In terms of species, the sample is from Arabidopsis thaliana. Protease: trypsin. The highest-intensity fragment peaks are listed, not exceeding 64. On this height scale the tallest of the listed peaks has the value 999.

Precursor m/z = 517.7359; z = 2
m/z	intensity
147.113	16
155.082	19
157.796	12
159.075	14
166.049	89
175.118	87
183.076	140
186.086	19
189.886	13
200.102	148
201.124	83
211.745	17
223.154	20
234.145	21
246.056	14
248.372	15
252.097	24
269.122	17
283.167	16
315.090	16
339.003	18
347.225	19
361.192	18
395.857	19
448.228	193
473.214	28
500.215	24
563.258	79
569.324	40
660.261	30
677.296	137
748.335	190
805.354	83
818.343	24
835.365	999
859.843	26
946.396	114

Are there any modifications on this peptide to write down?
Nope.

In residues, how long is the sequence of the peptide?
Peptide length = 9 residues.

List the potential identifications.
AQSANDSWR
Est. probability: 99%

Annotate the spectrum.
mz,ion
175.118,y1 +R
448.228,y3 +SW
563.258,y4 +D
677.296,y5 +N
748.335,y6 +A
835.365,y7 +S
200.102,b2 +AQ
818.343,y7-NH3
946.396,y8-NH3
473.214,y8-H2O^2+
183.076,b2-NH3
269.122,b3-H2O
159.075,internal SA
186.086,internal AN